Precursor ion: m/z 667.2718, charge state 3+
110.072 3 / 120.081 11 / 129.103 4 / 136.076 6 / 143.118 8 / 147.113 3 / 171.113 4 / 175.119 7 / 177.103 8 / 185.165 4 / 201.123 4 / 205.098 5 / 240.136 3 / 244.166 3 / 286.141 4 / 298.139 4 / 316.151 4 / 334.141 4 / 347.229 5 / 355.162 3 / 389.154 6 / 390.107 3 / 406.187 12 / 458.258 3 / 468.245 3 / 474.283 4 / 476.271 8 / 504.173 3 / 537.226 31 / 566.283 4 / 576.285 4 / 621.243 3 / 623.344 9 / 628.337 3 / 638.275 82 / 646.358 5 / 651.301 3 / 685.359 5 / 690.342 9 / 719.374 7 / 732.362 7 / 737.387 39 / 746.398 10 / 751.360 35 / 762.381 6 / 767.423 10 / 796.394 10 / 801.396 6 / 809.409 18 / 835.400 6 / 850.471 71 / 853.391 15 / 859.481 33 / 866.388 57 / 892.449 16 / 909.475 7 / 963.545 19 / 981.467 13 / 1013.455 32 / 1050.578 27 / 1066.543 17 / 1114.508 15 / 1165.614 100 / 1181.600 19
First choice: GFEYNDC[Carbamidomethyl]TFDITMC[Carbamidomethyl]AR - firm, 99%
Mods: carbamidomethylation on C7 and carbamidomethylation on C14
Elemental formula: C84H122N22O29S3
Precursor error: +1.3 ppm
Cleavages seen: 10 of 15
Precursor neutral mass: 1998.794 Da
Residues the ladder does not order: G1-F2, Y4-C7, C14-A15
Identified fragments: {"imm F": 120.081, "imm Y": 136.076, "y1": 175.119, "a2": 177.103, "b2": 205.098, "b3": 334.141, "int. NDC[Carbamidomethyl]": 390.107, "y3": 406.187, "y4": 537.226, "y5-NH3": 621.243, "y5": 638.275, "y6": 751.360, "y7": 866.388, "y8": 1013.455, "y9": 1114.508}

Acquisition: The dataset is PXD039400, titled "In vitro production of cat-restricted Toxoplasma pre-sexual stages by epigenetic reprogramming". Species in the dataset: Homo sapiens and Toxoplasma gondii RH. Sample conditions: strain: RH AP2XII-1 mAID / AP2XI-2 mAID; material: infected human foreskin fibroblast cells; genotype: AP2XII-1 and AP2XI-2 conditional double knockdown (auxin-inducible degron); treatment: indole-3-acetic acid (AP2 depletion); time: 48 h; medium: DMEM with 10% fetal bovine serum. Enzymatic digestion was performed using trypsin. The data come from Q Exactive HF.